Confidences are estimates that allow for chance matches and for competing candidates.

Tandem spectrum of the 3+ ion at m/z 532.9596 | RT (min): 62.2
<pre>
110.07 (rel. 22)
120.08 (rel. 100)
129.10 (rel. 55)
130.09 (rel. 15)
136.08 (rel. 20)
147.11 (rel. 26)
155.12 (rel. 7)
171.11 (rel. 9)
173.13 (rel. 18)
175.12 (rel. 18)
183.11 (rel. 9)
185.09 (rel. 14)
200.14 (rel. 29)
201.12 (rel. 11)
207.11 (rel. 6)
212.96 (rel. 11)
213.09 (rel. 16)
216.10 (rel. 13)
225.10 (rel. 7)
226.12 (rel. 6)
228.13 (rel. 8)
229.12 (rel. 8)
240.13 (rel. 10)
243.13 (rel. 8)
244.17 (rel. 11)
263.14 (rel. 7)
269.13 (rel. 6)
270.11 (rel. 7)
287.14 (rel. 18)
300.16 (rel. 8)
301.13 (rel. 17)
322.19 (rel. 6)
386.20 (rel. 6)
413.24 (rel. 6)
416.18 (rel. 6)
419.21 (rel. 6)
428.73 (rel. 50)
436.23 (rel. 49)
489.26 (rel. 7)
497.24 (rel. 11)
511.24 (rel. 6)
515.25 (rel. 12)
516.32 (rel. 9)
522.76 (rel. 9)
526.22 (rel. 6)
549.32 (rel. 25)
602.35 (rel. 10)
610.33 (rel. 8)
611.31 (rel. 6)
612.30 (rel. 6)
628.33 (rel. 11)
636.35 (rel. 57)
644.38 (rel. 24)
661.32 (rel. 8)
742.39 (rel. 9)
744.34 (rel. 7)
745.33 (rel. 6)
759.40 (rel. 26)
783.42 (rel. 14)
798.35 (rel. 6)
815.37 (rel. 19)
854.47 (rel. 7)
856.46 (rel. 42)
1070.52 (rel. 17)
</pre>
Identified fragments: 147.11 y1+, 516.32 y5+, 644.38 y7+, 759.40 y8+, 856.46 y9+, 428.73 y9++, 216.10 b2+, 287.14 b3+, 386.20 b4+, 515.25 b5+, 628.33 b6+, 129.10 y1-H2O+, 130.09 y1-NH3+, 200.14 y2-H2O+, 201.12 y2-NH3+, 269.13 b3-H2O+, 270.11 b3-NH3+, 497.24 b5-H2O+, 610.33 b6-H2O+, 611.31 b6-NH3+, 300.16 int AVE, 413.24 int AVEL
Putative IDs:
1. SQAVELLPDGAANLAK, 99%
Chemical formula: C69H117N19O24
Theoretical neutral mass: 1595.8519 Da
Intensity explained: 39%
Bond coverage: 10 of 15
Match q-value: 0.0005
Protein: Coiled-coil domain-containing protein 22 (CCDC22, Q1RMI8)
Precursor neutral mass: 1595.857 Da
Order not shown by the fragments: S1-Q2, G10-A11, A12-A15
Apparently also in the isolation window: NLYHSEAFSINFR, charge 3, m/z 533.26; its peaks: 175.12 y1+, 228.13 b2+, 322.19 y2+, 436.23 y3+, 549.32 y4+, 636.35 y5+, 744.34 b6+, 783.42 y6+, 815.37 b7+, 1070.52 y9+

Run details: The biological source of the sample is Bos taurus. Sample conditions: strain: German Holstein; material: kidney cortex and medulla; medium: total mixed ration, 15% crude protein. Digestion of the proteins employed trypsin. What were the spectra measured on? Q Exactive HF.